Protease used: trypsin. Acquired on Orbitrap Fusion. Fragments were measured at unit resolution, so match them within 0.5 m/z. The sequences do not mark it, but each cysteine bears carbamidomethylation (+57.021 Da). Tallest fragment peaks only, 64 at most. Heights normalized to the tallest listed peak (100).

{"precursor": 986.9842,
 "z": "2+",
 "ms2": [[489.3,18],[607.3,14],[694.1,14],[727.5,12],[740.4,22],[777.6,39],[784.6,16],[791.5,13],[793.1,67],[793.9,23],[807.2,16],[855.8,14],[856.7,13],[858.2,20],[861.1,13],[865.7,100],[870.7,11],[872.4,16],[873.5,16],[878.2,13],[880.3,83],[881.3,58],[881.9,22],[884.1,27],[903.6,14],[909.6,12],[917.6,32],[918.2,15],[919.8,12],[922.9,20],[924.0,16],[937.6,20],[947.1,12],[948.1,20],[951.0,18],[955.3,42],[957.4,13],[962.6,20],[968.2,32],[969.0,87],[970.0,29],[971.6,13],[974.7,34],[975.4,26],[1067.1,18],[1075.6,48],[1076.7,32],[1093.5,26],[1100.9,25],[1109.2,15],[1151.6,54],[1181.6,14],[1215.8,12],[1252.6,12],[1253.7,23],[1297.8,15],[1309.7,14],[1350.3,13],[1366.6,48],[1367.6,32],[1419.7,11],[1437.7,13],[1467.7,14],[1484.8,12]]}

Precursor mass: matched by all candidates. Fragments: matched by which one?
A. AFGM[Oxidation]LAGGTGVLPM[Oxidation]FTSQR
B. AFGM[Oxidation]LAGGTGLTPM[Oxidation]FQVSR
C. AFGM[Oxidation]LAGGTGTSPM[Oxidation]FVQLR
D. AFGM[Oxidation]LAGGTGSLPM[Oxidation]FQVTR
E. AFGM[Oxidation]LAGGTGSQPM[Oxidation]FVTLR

Best fit: B

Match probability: 0.99
Fragment matches: {"y4": 489.3, "y7": 880.3, "y10": 1151.6, "y11": 1252.6, "y12": 1309.7, "y13": 1366.6, "y14": 1437.7, "y17++": 878.2, "b6": 607.3, "b12": 1093.5, "b15": 1484.8, "y14-H2O": 1419.7, "y7 M+1": 881.3, "y13 M+1": 1367.6}